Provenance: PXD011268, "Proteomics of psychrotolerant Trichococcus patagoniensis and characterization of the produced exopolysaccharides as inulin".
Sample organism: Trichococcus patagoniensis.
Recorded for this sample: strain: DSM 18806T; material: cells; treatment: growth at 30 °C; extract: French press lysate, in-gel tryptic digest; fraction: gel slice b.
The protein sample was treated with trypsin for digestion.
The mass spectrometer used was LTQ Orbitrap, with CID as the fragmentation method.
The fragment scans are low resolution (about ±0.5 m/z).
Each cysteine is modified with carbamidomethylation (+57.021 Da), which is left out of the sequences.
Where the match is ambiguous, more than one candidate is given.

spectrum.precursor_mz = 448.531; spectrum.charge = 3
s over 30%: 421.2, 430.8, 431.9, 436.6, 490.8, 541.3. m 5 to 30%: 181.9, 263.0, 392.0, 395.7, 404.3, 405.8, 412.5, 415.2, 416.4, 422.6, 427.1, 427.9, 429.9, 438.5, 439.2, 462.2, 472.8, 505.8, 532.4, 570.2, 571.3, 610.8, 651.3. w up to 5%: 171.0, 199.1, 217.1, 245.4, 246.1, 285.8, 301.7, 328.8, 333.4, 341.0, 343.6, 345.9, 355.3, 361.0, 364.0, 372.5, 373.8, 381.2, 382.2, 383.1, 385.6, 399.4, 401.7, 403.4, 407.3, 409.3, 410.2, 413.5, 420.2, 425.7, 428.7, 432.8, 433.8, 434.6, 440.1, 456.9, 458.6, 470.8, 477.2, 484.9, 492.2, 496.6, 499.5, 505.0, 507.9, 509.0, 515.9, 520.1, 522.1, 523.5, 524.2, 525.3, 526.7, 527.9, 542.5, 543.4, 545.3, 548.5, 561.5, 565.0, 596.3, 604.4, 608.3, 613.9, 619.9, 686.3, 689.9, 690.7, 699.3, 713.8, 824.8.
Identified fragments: 412.5 [y7++]; 490.8 [y9++]; 541.3 [y10++]; 263.0 [b2+]; 421.2 [b4+]; 532.4 [y10-H2O++]
Best hit: DM(+15.99)TGVGM(+15.99)MDAKR
Reliability: 50%
Runners-up: DM(+15.99)TGVGMM(+15.99)DAKR 45%
These differ only in where the modification sits.
From protein: Elongation factor Ts (tsf, A0A2T5IK99) | Protein's organism: Trichococcus patagoniensis | Measured neutral mass: 1342.571 Da